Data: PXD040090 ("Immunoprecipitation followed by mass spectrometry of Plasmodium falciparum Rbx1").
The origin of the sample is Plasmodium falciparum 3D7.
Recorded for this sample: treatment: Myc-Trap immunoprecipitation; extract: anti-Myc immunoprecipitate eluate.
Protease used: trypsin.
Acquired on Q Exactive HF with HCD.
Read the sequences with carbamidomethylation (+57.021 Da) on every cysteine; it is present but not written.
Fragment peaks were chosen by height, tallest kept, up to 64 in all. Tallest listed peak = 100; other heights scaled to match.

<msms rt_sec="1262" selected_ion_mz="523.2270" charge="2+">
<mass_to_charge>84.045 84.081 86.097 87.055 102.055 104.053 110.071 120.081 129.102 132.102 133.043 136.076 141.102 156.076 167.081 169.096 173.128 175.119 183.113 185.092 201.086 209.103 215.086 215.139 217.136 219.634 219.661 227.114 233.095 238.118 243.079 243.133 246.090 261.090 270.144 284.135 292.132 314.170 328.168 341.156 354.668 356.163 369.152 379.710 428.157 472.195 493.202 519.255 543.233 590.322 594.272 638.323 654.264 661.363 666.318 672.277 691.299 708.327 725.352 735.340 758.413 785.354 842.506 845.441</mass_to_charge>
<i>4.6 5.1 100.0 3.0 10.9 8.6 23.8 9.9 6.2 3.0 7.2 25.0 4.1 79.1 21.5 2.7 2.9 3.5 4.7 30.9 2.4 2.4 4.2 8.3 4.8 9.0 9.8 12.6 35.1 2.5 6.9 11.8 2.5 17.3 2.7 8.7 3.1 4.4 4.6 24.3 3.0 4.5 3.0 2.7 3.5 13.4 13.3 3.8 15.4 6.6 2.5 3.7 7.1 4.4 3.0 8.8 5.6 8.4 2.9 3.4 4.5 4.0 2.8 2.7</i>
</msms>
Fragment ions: y1 +H (156.076), y2 +A (227.114), y3 +G (284.135), y4 +G (341.156), y5 +M (472.195), y6 +A (543.233), y7 +E (672.277), y8 +I (785.354), b2 +EM (261.090), y2-18 (209.103), y7-18 (654.264), b2-18 (243.079), b3-18 (356.163), a1 (102.055), a2 (233.095), int. EA (201.086), int. IE-28 (215.139), int. IE (243.133), int. MGG (246.090), int. IEA (314.170), imm(E-18) (84.045), imm(L/I) (86.097), imm(M) (104.053), imm(H) (110.071)
Interpretation: EMIEAMGGAH (confidence 0.99)
PTMs: none | Formula: C42H68N12O15S2 | Error: +2.5 ppm | Share of listed intensity explained: 62% | Bond coverage: 8 of 9 | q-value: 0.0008 | Protein match: phosphatidylinositol 3-kinase (PF3D7_0515300, Q8I3V5) | Protein positions: 2029-2038 | Neutral mass: 1044.439 Da | Order not shown by the fragments: E1-M2